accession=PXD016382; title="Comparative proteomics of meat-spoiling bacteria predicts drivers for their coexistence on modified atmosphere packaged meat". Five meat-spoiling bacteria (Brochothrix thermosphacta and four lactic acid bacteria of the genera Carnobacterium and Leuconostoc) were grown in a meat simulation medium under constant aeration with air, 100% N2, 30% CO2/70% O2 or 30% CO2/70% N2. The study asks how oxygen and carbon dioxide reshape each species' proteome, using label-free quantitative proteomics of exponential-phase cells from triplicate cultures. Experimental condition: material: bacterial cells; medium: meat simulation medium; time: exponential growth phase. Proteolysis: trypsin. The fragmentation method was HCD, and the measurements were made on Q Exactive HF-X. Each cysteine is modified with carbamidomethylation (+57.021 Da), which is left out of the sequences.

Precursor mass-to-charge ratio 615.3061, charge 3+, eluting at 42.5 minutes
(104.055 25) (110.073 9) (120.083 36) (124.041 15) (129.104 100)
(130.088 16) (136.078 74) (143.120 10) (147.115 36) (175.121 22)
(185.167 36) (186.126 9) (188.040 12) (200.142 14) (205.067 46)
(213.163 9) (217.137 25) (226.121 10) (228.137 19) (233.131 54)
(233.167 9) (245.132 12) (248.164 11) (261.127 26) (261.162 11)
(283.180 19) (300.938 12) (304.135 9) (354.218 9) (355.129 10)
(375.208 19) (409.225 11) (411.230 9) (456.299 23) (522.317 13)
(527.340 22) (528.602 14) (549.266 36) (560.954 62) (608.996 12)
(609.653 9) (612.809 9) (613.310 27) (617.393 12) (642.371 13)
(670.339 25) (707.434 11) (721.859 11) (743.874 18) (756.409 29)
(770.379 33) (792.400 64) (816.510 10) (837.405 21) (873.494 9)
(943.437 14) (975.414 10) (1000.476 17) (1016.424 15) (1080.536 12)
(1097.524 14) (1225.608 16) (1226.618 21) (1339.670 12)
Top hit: YPPFSATEEDGKIYAR
Est. probability: 0.90
Next best: none close
Calculated mass: 1842.8788 Da
Precursor mass error: +9.6 ppm
Precursor neutral mass: 1842.896 Da
Fragment assignments: 175.121 y1 | 409.225 y3 | 522.317 y4 | 707.434 y6 | 354.218 y6++ | 1339.670 y12 | 670.339 y12++ | 743.874 y13++ | 792.400 y14++ | 528.602 y14+++ | 560.954 y15+++ | 261.127 b2 | 233.131 a2 | 120.083 imm F | 136.078 imm Y